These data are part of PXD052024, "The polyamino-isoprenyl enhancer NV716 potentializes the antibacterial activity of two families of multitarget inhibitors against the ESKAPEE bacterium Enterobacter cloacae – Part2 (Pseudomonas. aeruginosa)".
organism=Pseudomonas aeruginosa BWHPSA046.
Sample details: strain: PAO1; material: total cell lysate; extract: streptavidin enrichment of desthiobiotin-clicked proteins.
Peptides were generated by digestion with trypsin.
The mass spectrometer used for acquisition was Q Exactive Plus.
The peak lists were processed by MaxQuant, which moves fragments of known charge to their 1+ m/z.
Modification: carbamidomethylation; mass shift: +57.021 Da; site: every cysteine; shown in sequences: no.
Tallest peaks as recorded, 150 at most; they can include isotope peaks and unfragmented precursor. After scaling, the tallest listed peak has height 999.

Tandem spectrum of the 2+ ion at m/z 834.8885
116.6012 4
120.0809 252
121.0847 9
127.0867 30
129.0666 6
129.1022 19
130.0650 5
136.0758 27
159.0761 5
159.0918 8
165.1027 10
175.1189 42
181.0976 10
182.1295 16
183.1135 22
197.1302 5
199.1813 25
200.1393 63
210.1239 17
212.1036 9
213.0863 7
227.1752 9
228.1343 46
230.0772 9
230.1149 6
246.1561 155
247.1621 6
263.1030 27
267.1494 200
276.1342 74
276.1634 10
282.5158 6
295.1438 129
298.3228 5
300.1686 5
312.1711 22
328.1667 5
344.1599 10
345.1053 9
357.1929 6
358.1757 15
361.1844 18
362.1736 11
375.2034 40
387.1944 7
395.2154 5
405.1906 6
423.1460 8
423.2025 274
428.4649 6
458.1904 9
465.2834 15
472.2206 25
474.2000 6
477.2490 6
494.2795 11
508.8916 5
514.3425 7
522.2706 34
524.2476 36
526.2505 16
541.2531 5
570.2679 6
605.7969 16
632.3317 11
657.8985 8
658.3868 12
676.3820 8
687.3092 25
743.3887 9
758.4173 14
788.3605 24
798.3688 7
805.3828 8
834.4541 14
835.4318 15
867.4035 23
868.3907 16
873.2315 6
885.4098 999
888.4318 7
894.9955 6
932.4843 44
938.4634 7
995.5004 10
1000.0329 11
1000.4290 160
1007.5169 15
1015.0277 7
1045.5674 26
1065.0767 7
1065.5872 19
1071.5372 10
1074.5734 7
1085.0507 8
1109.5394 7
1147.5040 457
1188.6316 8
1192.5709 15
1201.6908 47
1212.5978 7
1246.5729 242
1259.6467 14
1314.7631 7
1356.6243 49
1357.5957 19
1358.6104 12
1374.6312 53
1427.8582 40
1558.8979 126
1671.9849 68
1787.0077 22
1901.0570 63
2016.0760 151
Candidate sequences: {"FFQVFDPTYYDAR": "secure, 99%"}
Modified residues: none; Mass error: +0.3 ppm; Matched intensity: 73%; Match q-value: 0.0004; Order taken from the database: none
Fragment annotation: 885.4098 y7; 1147.5040 y9; 423.2025 b3; 120.0809 immonium F; 1246.5729 y10; 267.1494 a2; 1000.4290 y8; 246.1561 y2; 295.1438 b2; 276.1342 internal FQ; 200.1393 internal QV-28; 1374.6312 y11; 1356.6243 y11-18; 228.1343 internal QV; 175.1189 y1; 375.2034 internal FQV; 524.2476 y4; 522.2706 b4; 136.0758 immonium Y; 263.1030 internal FD; 687.3092 y5; 788.3605 y6; 867.4035 y7-18; 1357.5957 y11-17; 361.1844 y3; 868.3907 y7-17; 1358.6104 y11-17 13C; 494.2795 a4; 362.1736 internal VFD; 344.1599 y3-17; 121.0847 immonium F 13C; 213.0863 internal DP; 405.1906 b3-18; 247.1621 y2 13C